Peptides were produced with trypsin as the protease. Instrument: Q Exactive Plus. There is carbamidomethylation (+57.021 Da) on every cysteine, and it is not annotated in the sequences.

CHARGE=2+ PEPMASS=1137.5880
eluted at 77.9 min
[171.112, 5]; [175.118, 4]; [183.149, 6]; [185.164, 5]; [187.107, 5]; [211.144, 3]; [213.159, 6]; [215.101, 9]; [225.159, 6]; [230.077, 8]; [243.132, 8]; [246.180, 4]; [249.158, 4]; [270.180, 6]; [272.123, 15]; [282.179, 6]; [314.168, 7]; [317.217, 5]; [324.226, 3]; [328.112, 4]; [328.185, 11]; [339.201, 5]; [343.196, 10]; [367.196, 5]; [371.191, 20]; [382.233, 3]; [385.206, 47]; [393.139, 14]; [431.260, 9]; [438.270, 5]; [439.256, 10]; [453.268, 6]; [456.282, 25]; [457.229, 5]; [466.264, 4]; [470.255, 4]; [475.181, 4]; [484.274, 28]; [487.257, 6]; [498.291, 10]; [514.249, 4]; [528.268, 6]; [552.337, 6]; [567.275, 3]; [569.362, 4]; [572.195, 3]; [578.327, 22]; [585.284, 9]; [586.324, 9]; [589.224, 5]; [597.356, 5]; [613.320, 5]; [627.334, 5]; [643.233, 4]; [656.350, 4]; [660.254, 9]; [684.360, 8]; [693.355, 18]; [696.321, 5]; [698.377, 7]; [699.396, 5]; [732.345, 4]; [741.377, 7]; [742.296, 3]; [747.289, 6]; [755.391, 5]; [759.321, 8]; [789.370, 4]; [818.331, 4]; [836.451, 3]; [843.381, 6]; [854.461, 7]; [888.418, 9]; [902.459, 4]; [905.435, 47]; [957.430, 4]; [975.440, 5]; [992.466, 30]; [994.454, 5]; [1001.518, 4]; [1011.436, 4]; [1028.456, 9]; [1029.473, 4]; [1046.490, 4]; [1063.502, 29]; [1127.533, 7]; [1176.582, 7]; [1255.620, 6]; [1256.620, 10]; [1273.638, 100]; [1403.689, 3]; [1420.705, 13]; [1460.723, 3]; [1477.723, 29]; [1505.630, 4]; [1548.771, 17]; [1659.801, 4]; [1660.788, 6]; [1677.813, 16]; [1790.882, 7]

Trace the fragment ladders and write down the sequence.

Since the precursor at m/z 1137.5880 has charge 2+, its neutral mass is 2273.161 Da.

For the y series, read from the C-terminus and start from water plus a proton (19.018):
y2 246.180: +227.162 = tentatively K + V, order unknown
y3 317.217: +71.037 = A
y4 431.260: +114.043 = N
y5 578.327: +147.067 = F
y6 693.355: +115.028 = D
y8 905.435: +212.080 = tentatively D + P, order unknown
y9 992.466: +87.031 = S
y10 1063.502: +71.036 = A
y11 1176.582: +113.080 = L/I
y12 1273.638: +97.056 = P
y13 1420.705: +147.067 = F
y14 1477.723: +57.018 = G
y15 1548.771: +71.048 = A
y16 1677.813: +129.042 = E
y17 1790.882: +113.069 = L/I
Subtract the last y ion from the whole peptide (MH+): 483.29 = a gap of unknown composition

b series, N-terminal end first, starting from the mass of a proton (1.007):
b2 171.112: +170.105 = tentatively A + V, or G + L/I, order unknown
b3 270.180: +99.068 = V
b4 385.206: +115.026 = D
b5 484.274: +99.068 = V
b6 597.356: +113.082 = L/I
b? 854.461: +257.105 = tentatively A + W, or E + Q, order unknown
b? 1001.518: +147.057 = F

Reading, N- to C-terminus: [170.105]VDVLEAGFPLAS[212.080]DFNA[227.162] (unresolved stretches are given as masses). Mass does not tell L from I, so L stands for either.

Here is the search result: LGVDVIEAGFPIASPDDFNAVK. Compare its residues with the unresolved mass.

The gap of 170.105 is LG, calculated 170.106.
The gap of 212.080 is PD, calculated 212.080.
The gap of 227.162 is VK, calculated 227.163.
Whole peptide: calculated 2273.158 Da, measured 2273.161.

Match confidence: confident
Annotation: 171.11 b2+, 183.15 PI-CO internal, 185.16 VI-CO internal, 187.11 VD-CO internal, 211.14 PI internal, 213.16 VI internal, 215.10 VD internal, 243.13 IE internal, 246.18 y2+, 270.18 b3+, 272.12 GVD internal, 282.18 PIA internal, 314.17 VDV internal, 317.22 y3+, 328.11 PDD internal, 328.19 DVI internal, 367.20 b4-H2O+, 371.19 GVDV internal, 385.21 b4+, 431.26 y4+, 456.28 a5+, 457.23 DVIE internal, 466.26 b5-H2O+, 475.18 PDDF internal, 484.27 b5+, 569.36 a6+, 578.33 y5+, 589.22 PDDFN internal, 597.36 b6+, 693.36 y6+, 836.45 b9-H2O+, 854.46 b9+, 905.44 y8+, 975.44 y9-NH3+, 992.47 y9+, 1001.52 b10+, 1063.50 y10+, 1176.58 y11+, 1255.62 y12-H2O+, 1256.62 y12-NH3+, 1273.64 y12+, 1403.69 y13-NH3+, 1420.71 y13+, 1477.72 y14+, 1548.77 y15+, 1659.80 y16-H2O+, 1660.79 y16-NH3+, 1677.81 y16+, 1790.88 y17+